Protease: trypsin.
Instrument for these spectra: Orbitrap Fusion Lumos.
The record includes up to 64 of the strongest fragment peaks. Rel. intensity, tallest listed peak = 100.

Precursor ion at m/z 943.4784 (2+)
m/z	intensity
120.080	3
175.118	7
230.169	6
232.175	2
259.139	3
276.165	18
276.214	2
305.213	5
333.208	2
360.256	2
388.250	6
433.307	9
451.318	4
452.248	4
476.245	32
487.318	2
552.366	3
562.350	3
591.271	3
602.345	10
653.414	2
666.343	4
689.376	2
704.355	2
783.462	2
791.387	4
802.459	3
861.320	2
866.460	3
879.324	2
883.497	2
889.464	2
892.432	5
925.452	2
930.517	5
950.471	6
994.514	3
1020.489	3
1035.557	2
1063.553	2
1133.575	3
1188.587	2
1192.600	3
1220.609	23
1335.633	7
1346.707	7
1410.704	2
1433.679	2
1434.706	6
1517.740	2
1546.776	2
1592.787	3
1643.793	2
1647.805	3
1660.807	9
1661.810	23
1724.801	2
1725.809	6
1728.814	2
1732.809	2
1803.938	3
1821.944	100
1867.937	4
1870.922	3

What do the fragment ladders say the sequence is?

The precursor has m/z 943.4784 and charge 2+, which gives a neutral mass of 1884.942 Da.

From the C-terminus, the y series, with water plus one proton (19.018) as its origin:
y1 175.118: +156.100 = R
y2 276.165: +101.047 = T
y4 476.245: +200.080 = maybe A + E, or C + P; order not shown
y5 591.271: +115.026 = D
y6 704.355: +113.084 = L/I
y7 791.387: +87.032 = S
y8 892.432: +101.045 = T
y9 1020.489: +128.057 = Q
y10 1133.575: +113.086 = L/I
y11 1220.609: +87.034 = S
y12 1335.633: +115.024 = D
y13 1434.706: +99.073 = V
Whole peptide (MH+) minus the last y ion: 451.24 = M(+15.99) with the terminal +304.21

b-ion ladder, read starting at the N-terminus, from a single proton (1.007):
b1 452.248: +451.241 = M(+15.99) with the terminal +304.21
b3 666.343: +214.095 = maybe D + V; order not shown
b5 866.460: +200.117 = maybe L/I + S, or T + V; order not shown
b6 994.514: +128.054 = Q
b ion 1410.704: +416.190 = unidentified residues

So far the sequence reads [TMTpro]-M[Oxidation]VDSLQTSLD[gap 200.080]TR, with masses in place of the unread parts. Each L may be isoleucine.

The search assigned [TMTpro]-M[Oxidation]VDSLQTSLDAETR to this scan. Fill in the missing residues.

200.080 = AE (calculated 200.080)
The whole peptide comes to 1884.942 Da, against 1884.942 measured.

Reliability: high, 99%
Peak assignments: 175.118 (y1), 276.165 (y2), 476.245 (y4), 591.271 (y5), 704.355 (y6), 791.387 (y7), 892.432 (y8), 1020.489 (y9), 1133.575 (y10), 1220.609 (y11), 1335.633 (y12), 1434.706 (y13), 452.248 (b1), 666.343 (b3), 866.460 (b5), 994.514 (b6), 1410.704 (b10), 259.139 (y2-NH3), 487.318 (b2-CH4SO), 602.345 (b3-CH4SO), 689.376 (b4-CH4SO), 802.459 (b5-CH4SO), 930.517 (b6-CH4SO), 1346.707 (b10-CH4SO), 1546.776 (b12-CH4SO), 1592.787 (b12-H2O), 305.213 (whole tag)